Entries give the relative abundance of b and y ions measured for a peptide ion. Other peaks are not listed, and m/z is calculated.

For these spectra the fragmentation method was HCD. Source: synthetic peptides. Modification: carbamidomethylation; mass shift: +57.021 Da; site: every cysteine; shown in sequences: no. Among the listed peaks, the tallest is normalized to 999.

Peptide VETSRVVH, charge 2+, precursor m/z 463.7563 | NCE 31
156.077 : 969 <y1>
229.118 : 240 <b2>
414.222 : 230 <y7^2>
573.299 : 150 <b5>
597.347 : 120 <y5>
672.367 : 290 <b6>
698.394 : 999 <y6>
771.436 : 440 <b7>
827.437 : 639 <y7>

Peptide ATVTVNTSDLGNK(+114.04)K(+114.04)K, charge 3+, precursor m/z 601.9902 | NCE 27
147.113 : 40 <y1>
173.092 : 240 <b2>
272.160 : 20 <b3>
373.208 : 80 <b4>
389.251 : 50 <y2>
401.730 : 20 <y5^2>
458.272 : 50 <y6^2>
472.277 : 10 <b5>
515.786 : 20 <y7^2>
559.302 : 60 <y8^2>
609.826 : 160 <y9^2>
631.389 : 30 <y3>
666.847 : 579 <y10^2>
708.360 : 40 <b13^2>
716.381 : 460 <y11^2>
745.432 : 50 <y4>
766.905 : 999 <y12^2>
802.453 : 180 <y5>
816.439 : 519 <y13^2>
829.429 : 10 <b14^2>
866.963 : 30 <y14^2>
915.537 : 70 <y6>
1030.564 : 70 <y7>
1117.596 : 80 <y8>
1218.644 : 40 <y9>
1332.687 : 40 <y10>

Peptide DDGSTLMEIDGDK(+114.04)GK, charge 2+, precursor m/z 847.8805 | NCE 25
147.113 : 40 <y1>
204.134 : 50 <y2>
288.083 : 90 <b3>
375.115 : 80 <b4>
446.272 : 120 <y3>
476.162 : 60 <b5>
589.246 : 210 <b6>
618.321 : 260 <y5>
720.287 : 130 <b7>
732.854 : 100 <y13^2>
733.348 : 539 <y6>
790.367 : 90 <y14^2>
846.432 : 430 <y7>
849.329 : 120 <b8>
962.414 : 60 <b9>
975.474 : 649 <y8>
1077.440 : 50 <b10>
1106.515 : 999 <y9>
1219.599 : 360 <y10>
1320.646 : 160 <y11>

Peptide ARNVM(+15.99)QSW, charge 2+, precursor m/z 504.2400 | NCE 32
205.097 : 809 <y1>
221.132 : 30 <b4^2>
228.146 : 60 <b2>
292.129 : 559 <y2>
294.650 : 210 <b5^2>
342.188 : 140 <b3>
358.679 : 80 <b6^2>
441.257 : 599 <b4>
588.292 : 999 <b5>
716.351 : 559 <b6>
803.383 : 589 <b7>

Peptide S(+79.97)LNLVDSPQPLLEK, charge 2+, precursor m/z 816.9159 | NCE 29
147.113 : 60 <y1>
276.155 : 130 <y2>
281.090 : 70 <b2>
389.239 : 110 <y3>
395.133 : 330 <b3>
508.217 : 210 <b4>
599.376 : 330 <y5>
607.285 : 50 <b5>
727.435 : 20 <y6>
824.488 : 320 <y7>
911.520 : 320 <y8>
1026.547 : 999 <y9>
1125.615 : 589 <y10>
1238.699 : 240 <y11>
1352.742 : 30 <y12>